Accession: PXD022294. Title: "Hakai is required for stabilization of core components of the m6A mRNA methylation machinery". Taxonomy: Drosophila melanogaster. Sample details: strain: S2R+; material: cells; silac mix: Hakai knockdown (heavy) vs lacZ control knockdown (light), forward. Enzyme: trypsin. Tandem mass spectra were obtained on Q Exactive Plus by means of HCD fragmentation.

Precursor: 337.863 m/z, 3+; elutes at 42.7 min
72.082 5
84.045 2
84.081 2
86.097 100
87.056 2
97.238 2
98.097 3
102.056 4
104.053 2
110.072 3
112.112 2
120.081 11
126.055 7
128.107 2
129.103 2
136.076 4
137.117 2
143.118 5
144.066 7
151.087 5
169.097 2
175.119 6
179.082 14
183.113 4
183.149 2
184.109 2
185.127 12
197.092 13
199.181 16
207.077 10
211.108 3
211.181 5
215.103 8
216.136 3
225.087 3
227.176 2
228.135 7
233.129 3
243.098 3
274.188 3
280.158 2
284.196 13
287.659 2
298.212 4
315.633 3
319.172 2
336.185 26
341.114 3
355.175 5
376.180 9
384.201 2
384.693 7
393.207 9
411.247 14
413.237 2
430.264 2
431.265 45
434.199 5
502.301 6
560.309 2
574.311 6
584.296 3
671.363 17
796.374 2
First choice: IINPYHVR
Confidence: 0.99
Theoretical neutral mass: 1010.5661 Da | Intensity explained: 48% | Cleavages seen: 6 of 7 | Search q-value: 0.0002 | Organism: Drosophila melanogaster | Residues the ladder does not order: none
Assignments:
86.097 imm L/I
336.185 y5++
671.363 y5
199.181 a2
411.247 y3
393.207 y6++
384.693 y6-NH3++
228.135 internal-IN
574.311 y4
175.119 y1
72.082 imm V
136.076 imm Y
274.188 y2
110.072 imm H
287.659 y4++
227.176 b2
87.056 imm N